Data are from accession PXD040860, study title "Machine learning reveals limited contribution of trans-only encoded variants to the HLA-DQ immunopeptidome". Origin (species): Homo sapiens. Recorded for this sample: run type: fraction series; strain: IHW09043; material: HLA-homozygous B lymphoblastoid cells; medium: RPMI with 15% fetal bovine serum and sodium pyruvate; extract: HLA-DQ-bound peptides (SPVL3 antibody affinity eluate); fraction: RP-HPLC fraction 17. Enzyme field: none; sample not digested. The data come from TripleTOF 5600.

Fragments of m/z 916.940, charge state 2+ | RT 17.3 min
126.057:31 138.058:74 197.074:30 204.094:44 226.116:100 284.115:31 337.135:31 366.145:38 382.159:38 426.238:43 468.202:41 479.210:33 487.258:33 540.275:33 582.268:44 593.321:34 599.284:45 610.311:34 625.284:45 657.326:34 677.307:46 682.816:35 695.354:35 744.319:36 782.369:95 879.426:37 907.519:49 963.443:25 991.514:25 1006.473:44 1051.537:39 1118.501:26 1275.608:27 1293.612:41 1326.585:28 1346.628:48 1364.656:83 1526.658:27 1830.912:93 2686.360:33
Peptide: GPSPGEGISPQSAQAPQAPG
Reliability: strong, 90%
Competing matches: none close
Mods: none | Formula: C77H121N23O29 | Calculated monoisotopic mass: 1831.8701 Da | Cleavages seen: 6 of 19 | Source protein: Major vault protein (MVP, Q14764) | Measured neutral mass: 1831.865 Da | Stretches of unproven order: G1-G7, Q11-Q14, P16-G20
Ions assigned: 226.116 y_3-H2O, 426.238 int. ISPQ, 540.275 y_6, 582.268 b_7, 677.307 b_8-H2O, 695.354 b_8, 782.369 b_9, 879.426 b_10, 1051.537 y_11, 1275.608 b_14-H2O, 1293.612 b_14, 1346.628 b_15-H2O, 1364.656 b_15